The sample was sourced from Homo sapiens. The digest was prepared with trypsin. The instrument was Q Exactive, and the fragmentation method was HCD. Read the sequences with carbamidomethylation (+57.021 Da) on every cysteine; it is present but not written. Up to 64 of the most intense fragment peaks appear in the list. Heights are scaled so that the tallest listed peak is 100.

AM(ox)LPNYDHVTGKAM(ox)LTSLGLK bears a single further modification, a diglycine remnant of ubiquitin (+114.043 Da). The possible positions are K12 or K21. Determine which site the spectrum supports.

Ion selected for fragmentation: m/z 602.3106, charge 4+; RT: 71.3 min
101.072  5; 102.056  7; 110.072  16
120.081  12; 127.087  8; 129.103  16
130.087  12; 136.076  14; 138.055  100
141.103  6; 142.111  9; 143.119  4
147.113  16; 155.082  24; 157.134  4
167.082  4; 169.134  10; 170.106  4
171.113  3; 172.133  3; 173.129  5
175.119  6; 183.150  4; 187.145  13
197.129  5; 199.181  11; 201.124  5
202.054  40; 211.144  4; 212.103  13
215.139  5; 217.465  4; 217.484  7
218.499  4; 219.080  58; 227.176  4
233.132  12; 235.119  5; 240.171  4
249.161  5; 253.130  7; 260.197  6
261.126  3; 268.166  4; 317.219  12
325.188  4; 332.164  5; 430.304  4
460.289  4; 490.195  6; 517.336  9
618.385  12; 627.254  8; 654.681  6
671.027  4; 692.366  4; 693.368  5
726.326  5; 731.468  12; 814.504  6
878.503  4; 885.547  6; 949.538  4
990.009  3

The modification is placed on K12, which gives AM(ox)LPNYDHVTGK(gg)AM(ox)LTSLGLK. y1 at 147.113, y6 at 618.385 and y7 at 731.468: consistent with K12, not with K21.

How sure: 0.99
Explained peaks:
110.072 H immonium
129.103 y1-H2O
130.087 y1-NH3
136.076 Y immonium
147.113 y1
155.082 b2-CH4SO
219.080 b2
260.197 y2
268.166 b3-CH4SO
317.219 y3
325.188 int. LPN
332.164 b3
430.304 y4
490.195 int. PNYD
517.336 y5
618.385 y6
627.254 int. PNYDH
692.366 y18³⁺
726.326 int. PNYDHV
731.468 y7
814.504 y8-CH4SO
878.503 y8
885.547 y9-CH4SO
949.538 y9